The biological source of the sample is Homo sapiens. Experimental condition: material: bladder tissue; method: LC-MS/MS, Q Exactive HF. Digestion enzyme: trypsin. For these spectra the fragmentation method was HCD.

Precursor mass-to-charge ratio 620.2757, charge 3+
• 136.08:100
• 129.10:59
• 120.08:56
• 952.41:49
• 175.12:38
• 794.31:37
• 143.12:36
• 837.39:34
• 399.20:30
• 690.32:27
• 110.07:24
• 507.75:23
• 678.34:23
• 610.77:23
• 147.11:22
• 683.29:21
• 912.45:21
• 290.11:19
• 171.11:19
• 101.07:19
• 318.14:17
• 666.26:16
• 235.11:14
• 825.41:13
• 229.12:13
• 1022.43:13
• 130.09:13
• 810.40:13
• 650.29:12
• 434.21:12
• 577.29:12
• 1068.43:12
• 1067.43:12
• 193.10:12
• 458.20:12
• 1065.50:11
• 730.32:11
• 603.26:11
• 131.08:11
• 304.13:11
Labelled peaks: 147.11 [y1 +K]; 399.20 [y3 +HD]; 690.32 [y5 +YQ]; 837.39 [y6 +F]; 952.41 [y7 +D]; 1065.50 [y8 +I]; 666.26 [b6]; 794.31 [b7 +Q]; 1022.43 [b9 +ID]; 129.10 [y1-H2O]; 130.09 [y1-NH3]; 730.32 [b7-CH4SO]; 229.12 [int ID]; 101.07 [imm. Q]; 110.07 [imm. H]; 120.08 [imm. F]; 136.08 [imm. Y]
Proposed sequence: KMM[Oxidation]DSGQIDFYQHDK
Certainty: tentative
Other contenders: KM[Oxidation]MDSGQIDFYQHDK [tentative]
Protein: Glucocorticoid modulatory element-binding protein 1 (GMEB1, Q9Y692) | Protein's organism: Homo sapiens